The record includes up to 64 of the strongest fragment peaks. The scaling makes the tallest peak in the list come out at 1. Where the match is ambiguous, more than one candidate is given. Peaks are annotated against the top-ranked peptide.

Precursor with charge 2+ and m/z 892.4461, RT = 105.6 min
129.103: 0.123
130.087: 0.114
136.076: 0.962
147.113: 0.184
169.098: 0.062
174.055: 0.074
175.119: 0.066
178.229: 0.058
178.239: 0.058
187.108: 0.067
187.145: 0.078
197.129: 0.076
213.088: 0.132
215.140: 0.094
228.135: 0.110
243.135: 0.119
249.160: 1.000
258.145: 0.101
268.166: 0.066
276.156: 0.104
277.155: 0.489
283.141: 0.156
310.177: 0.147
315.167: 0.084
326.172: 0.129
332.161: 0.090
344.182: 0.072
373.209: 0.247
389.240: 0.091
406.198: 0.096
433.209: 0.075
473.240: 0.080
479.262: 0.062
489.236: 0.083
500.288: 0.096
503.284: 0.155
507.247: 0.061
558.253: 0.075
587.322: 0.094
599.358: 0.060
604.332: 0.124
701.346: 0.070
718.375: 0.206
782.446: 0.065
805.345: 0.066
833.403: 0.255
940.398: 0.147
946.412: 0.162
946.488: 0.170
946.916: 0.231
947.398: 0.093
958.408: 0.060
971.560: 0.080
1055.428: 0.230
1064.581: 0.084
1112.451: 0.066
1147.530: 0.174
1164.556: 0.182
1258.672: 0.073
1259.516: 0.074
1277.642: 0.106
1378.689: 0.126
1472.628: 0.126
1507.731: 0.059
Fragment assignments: 147.11 -> y1+ +K | 276.16 -> y2+ +E | 389.24 -> y3+ +L | 503.28 -> y4+ +N | 604.33 -> y5+ +T | 718.38 -> y6+ +N | 833.40 -> y7+ +D | 946.49 -> y8+ +L | 1164.56 -> y9+ +W(diox) | 1277.64 -> y10+ +L | 1378.69 -> y11+ +T | 1507.73 -> y12+ +E | 277.16 -> b2+ +YL | 406.20 -> b3+ +E | 507.25 -> b4+ +T | 129.10 -> y1-H2O+ | 130.09 -> y1-NH3+ | 258.15 -> y2-H2O+ | 701.35 -> y6-NH3+ | 1147.53 -> y9-NH3+ | 489.24 -> b4-H2O+ | 249.16 -> a2+ | 187.15 -> internal TL-CO | 197.13 -> internal TL-H2O | 215.14 -> internal TL | 228.14 -> internal NL | 243.14 -> internal LE | 326.17 -> internal LET-H2O | 332.16 -> internal LW(diox) | 344.18 -> internal LET | 433.21 -> internal TLW(diox) | 136.08 -> immonium Y
Peptide call: YLETLW(diox)LDNTNLEK - 90%
Theoretical neutral mass: 1782.8676 Da
Intensity explained: 64%
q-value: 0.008
Protein match: Chondroadherin (CHAD, O15335)
Residues: 245-258
Protein's organism: Homo sapiens
Neutral mass: 1782.878 Da
Stretches of unproven order: Y1-L2

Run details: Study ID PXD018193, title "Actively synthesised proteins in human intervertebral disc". The sample material stems from Homo sapiens. Experimental condition: material: annulus fibrosus; clinical group: adolescent idiopathic scoliosis (young, non-degenerated); treatment: ex vivo explant culture with heavy arginine and lysine in hypoxia (1% oxygen); time: 7 days; medium: arginine- and lysine-free alpha-MEM with 10% dialysed FBS, Arg6 and Lys4. Digestion of the proteins employed trypsin. Acquisition: HCD on Orbitrap Fusion Lumos.